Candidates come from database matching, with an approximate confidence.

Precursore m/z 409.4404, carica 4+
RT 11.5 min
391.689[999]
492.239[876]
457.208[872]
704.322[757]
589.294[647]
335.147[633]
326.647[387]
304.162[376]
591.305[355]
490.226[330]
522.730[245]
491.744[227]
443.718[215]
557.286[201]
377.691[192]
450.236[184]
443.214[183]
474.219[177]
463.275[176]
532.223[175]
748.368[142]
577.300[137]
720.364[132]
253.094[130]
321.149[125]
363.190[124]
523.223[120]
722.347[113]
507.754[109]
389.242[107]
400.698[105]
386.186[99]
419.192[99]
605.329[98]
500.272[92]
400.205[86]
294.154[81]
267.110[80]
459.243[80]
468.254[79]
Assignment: HEAGHHLMMVEDTK
Confidence: 0.99
Formula: C68H107N21O22S2
Cleavages seen: 8 of 13
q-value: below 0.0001
Order not shown by the fragments: H1-E2, A3-H5, D12-K14
Ion assignments: 267.110 b2; 335.147 b6²⁺; 363.190 y3; 391.689 b7²⁺; 457.208 b8²⁺; 474.219 y4-H2O; 492.239 y4; 522.730 b9²⁺; 532.223 b5; 591.305 y5; 704.322 y6-H2O; 722.347 y6

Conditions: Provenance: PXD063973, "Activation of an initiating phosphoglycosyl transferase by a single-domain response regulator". Biological source: Myxococcus xanthus DK 1622. Experimental condition: strain: DK1622 background; material: cells. Proteolysis was carried out with trypsin. These are HCD spectra acquired on Orbitrap Exploris 480.